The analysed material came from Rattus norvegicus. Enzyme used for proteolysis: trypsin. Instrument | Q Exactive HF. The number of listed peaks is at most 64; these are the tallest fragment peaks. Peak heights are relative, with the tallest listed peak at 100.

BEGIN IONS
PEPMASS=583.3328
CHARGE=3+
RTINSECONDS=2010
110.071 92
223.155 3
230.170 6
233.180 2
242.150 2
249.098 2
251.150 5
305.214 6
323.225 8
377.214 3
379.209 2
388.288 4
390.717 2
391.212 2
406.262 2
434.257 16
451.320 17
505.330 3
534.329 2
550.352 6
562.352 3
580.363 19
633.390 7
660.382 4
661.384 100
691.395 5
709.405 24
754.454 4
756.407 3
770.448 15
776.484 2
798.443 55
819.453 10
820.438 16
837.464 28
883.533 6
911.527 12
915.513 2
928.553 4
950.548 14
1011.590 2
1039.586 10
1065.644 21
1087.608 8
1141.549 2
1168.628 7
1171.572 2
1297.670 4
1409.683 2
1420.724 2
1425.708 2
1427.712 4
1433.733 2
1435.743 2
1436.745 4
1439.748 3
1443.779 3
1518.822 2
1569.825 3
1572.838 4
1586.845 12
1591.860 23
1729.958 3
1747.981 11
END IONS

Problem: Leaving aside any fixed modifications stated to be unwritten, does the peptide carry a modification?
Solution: Yes, modified as follows: a TMTpro tag on the N-terminus and a TMTpro tag on K9.

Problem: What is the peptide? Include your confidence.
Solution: [TMTpro]-EVQHLQEEK[TMTpro]
ID confidence: very high, 99%

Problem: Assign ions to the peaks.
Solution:
mz,ion
661.384,b3
110.071,immonium H
798.443,b4
837.464,y4
709.405,y3
580.363,y2
451.320,y1
820.438,y4-NH3
434.257,b1
770.448,a4
950.548,y5
911.527,b5
1747.981,parent
1039.586,b6
819.453,y4-H2O
1087.608,y6
633.390,a3
1168.628,b7
883.533,a5
305.214,intact tag
251.150,HL internal
691.395,y3-H2O
1297.670,b8
562.352,y2-H2O
223.155,HL-CO internal
505.330,a2
242.150,LQ internal
391.212,b4-NH3^2
1011.590,a6
390.717,b4-H2O^2
406.262,a1
379.209,QHL internal

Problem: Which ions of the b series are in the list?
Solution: b1, b3, b4, b5, b6, b7 and b8.